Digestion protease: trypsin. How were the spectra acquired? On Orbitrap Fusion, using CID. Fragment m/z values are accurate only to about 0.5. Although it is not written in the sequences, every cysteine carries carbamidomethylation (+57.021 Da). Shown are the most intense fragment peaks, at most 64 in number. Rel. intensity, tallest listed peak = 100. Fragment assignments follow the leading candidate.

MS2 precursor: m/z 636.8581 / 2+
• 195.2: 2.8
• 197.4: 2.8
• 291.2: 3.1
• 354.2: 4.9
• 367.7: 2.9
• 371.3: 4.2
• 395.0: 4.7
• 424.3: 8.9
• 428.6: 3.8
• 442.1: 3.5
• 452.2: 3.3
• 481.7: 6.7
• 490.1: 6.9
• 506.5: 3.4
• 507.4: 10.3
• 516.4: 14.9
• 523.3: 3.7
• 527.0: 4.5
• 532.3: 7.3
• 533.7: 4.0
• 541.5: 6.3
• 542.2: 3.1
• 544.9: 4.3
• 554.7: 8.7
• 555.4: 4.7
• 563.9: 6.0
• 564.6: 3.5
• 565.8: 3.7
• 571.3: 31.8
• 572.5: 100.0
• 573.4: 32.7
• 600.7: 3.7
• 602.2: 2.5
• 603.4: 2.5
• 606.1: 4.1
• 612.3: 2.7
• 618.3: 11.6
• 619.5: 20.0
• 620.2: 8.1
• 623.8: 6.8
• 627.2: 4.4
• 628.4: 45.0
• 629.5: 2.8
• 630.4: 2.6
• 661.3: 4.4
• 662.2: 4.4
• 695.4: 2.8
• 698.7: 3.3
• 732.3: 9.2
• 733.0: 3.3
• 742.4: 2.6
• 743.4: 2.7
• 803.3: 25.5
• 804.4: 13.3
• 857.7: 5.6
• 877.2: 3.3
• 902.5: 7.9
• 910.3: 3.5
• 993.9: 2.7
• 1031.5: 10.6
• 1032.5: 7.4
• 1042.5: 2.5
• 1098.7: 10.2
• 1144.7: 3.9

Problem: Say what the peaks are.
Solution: 532.3 -> y4 | 661.3 -> y5 +E | 732.3 -> y6 +A | 803.3 -> y7 +A | 902.5 -> y8 +V | 1031.5 -> y9 +E | 516.4 -> y9 2+ | 1144.7 -> y10 +I | 371.3 -> b3 +KIE | 612.3 -> b6 +VAA | 1098.7 -> b10 | 507.4 -> y9-H2O 2+ | 354.2 -> b3-NH3 | 452.2 -> b4-H2O | 523.3 -> b5-H2O | 804.4 -> y7 M+1 | 1032.5 -> y9 M+1

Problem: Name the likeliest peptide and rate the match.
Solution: KIEVAAEKNDR (prob. 0.99)

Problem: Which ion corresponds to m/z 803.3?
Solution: m/z 803.3 is identified as y7, representing the last 7 residues (AAEKNDR), charge 1+.

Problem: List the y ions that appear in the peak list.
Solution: y4, y5, y6, y7, y8, y9 and y10.